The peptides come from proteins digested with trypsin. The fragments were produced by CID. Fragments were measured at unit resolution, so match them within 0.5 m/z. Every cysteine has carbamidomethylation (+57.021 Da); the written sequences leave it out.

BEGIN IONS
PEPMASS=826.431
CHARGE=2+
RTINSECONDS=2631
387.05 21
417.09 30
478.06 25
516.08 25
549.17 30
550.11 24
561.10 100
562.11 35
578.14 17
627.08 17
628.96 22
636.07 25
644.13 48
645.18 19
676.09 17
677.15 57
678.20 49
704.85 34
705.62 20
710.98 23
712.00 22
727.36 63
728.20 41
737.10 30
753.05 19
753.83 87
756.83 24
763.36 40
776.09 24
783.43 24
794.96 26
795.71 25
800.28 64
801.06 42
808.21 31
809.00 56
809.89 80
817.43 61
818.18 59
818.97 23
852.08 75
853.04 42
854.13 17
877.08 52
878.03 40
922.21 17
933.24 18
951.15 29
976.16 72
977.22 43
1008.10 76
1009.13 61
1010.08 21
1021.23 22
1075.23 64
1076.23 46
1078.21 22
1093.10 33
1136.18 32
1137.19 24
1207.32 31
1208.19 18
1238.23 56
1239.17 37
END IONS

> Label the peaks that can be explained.
a4 417.09, y4 478.06, b5 516.08, y5 549.17, b6-NH3 627.08, y6 636.07, b6 644.13, b6 isotope 645.18, y14 2+ 727.36, y7 737.10, b8 800.28, precursor-H2O 2+ 817.43, y8 852.08, y8 isotope 853.04, y9-H2O 933.24, y9 951.15, y10 1008.10, y10 isotope 1009.13, y11 1136.18, y11 isotope 1137.19, y12 1207.32, y12 isotope 1208.19

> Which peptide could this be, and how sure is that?
* VVVFAQGVDTSATETK	99%

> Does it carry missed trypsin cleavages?
No, none.

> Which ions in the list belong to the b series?
b5, b6 and b8.

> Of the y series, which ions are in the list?
y4, y5, y6, y7, y8, y9, y10, y11, y12 and y14.